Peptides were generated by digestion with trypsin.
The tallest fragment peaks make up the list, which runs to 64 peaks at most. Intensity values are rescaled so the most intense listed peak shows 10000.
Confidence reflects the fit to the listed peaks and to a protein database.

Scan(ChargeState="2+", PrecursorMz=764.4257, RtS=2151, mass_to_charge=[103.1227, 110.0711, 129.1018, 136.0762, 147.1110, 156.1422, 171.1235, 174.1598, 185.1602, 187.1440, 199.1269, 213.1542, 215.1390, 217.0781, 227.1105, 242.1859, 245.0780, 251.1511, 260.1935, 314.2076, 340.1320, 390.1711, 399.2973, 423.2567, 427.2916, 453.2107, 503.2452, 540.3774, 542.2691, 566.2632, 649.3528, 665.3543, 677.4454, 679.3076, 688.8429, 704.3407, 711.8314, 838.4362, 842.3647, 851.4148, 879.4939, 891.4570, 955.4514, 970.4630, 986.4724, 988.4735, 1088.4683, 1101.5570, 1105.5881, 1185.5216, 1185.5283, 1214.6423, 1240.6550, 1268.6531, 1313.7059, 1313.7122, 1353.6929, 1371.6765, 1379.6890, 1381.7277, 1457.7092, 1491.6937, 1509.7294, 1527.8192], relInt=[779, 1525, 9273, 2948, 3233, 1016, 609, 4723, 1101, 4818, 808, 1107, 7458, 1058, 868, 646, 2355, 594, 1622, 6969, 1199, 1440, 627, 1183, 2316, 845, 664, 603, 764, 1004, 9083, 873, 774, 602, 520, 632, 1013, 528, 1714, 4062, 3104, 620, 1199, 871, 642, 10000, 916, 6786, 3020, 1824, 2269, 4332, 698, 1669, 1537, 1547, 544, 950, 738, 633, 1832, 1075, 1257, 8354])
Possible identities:
1. TLVILHSDPEYLK - near certain, 99%
Mods: none
Formula: C71H114N16O21
Calculated mass: 1526.8344 Da
Error: +1.6 ppm
Matched intensity: 64%
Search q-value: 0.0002
Neutral mass: 1526.837 Da
Order taken from the database: T1-L2, S7-D8, P9-E10
What each peak is:
y8: 988.4735
y1-H2O: 129.1018
y5: 649.3528
b2: 215.1390
b3: 314.2076
y9: 1101.5570
a2: 187.1440
y10: 1214.6423
y7: 851.4148
y1: 147.1110
b8: 879.4939
b10: 1105.5881
imm(Y): 136.0762
b4: 427.2916
b11: 1268.6531
y2: 260.1935
y11: 1313.7122
imm(H): 110.0711
y3: 423.2567
y8-H2O: 970.4630
int(LHSD): 453.2107
a11: 1240.6550
y2-H2O: 242.1859
b12: 1381.7277
a4: 399.2973
b5: 540.3774
int(LH): 251.1511